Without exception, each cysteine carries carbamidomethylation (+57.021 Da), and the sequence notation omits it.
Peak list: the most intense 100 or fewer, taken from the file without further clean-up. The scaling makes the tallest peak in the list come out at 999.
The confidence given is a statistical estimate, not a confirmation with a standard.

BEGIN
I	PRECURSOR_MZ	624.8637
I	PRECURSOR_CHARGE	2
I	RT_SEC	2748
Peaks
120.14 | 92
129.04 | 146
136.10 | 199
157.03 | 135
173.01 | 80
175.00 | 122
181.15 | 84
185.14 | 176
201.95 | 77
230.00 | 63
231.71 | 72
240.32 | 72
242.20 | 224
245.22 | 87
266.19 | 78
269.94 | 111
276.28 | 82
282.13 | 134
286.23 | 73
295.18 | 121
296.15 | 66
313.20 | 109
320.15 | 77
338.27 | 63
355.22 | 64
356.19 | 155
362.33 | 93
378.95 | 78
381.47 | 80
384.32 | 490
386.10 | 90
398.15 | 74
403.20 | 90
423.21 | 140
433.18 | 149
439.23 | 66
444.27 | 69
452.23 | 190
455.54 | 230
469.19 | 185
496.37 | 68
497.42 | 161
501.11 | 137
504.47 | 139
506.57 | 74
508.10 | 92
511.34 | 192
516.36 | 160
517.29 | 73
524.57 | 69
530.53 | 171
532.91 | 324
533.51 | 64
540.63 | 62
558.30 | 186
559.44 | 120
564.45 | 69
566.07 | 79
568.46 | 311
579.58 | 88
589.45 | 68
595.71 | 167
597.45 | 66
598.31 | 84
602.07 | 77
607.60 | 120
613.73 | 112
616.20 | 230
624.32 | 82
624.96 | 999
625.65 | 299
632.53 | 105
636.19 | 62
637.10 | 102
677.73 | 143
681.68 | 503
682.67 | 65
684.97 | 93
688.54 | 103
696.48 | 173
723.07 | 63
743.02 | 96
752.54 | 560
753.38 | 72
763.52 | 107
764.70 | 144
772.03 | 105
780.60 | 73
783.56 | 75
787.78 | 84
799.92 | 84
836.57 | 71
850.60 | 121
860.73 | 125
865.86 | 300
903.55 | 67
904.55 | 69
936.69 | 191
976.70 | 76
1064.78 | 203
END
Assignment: ALGAALAGLHAAGR (confident, 99%)
Modified residues: none
Calculated monoisotopic mass: 1247.7099 Da
Precursor mass error: +2.4 ppm
Bond coverage: 7 of 13
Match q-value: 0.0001
Protein: Homoserine kinase (thrB, A0A2N9AR98)
Protein positions: 128-141
Taxon: Methylorubrum extorquens
Measured neutral mass: 1247.713 Da
Stretches of unproven order: A1-L2, G8-L9, H10-R14
Fragment assignments: b2 185.14; b3 242.20; b4-H2O 295.18; b4 313.20; a5 or y4-H2O 356.19; b5 384.32; y10²⁺ 469.19; b6 497.42; y5 511.34; y12²⁺ 532.91; b7 568.46; prec-H2O²⁺ 616.20; y7 681.68; y7 isotope 682.67; y8 752.54; y8 isotope 753.38; y9 865.86; y10 936.69; y12 1064.78

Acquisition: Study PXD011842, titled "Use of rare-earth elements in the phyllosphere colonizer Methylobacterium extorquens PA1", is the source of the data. The sample material stems from Methylorubrum extorquens PA1. The sample: strain: PA1; material: bacterial cells. The enzyme used for digestion was trypsin. The instrument in this experiment was Orbitrap Fusion; ions were fragmented by HCD. Fragments were measured at unit resolution, so match them within 0.5 m/z.